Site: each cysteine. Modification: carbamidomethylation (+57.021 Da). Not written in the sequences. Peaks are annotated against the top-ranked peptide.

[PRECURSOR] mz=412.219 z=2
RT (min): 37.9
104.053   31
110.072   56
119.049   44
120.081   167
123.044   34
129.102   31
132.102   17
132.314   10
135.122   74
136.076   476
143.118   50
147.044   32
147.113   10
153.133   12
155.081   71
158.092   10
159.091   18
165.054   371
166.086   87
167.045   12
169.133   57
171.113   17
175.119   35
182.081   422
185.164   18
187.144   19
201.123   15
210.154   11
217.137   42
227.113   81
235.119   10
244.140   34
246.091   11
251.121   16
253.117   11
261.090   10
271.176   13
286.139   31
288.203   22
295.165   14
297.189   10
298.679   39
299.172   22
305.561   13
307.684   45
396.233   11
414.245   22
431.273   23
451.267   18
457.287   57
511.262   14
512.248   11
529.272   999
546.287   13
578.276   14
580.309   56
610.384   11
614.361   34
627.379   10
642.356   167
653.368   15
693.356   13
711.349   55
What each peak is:
y1 +Y 182.081
y2 +L 295.165
b2 +SR 244.140
b4 +LG 414.245
b5 +D 529.272
b6 +L 642.356
b2-NH3 227.113
b4-H2O 396.233
b5-H2O 511.262
b5-NH3 512.248
a6 614.361
int(LG-CO) 143.118
int(LG) 171.113
int(LGD) 286.139
immonium Y 136.076
Peptide: SRLGDLY
Confidence: 90%
Molecular formula: C36H58N10O12 | Calculated monoisotopic mass: 822.4236 Da | Explained intensity: 57% | Cleavages seen: 4 of 6 | Protein: Vimentin (Vim, P20152)

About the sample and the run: Species of origin: Mus musculus. Recorded for this sample: treatment: pulsed SILAC heavy lysine diet. The proteins underwent trypsin digestion. Frag. method: HCD.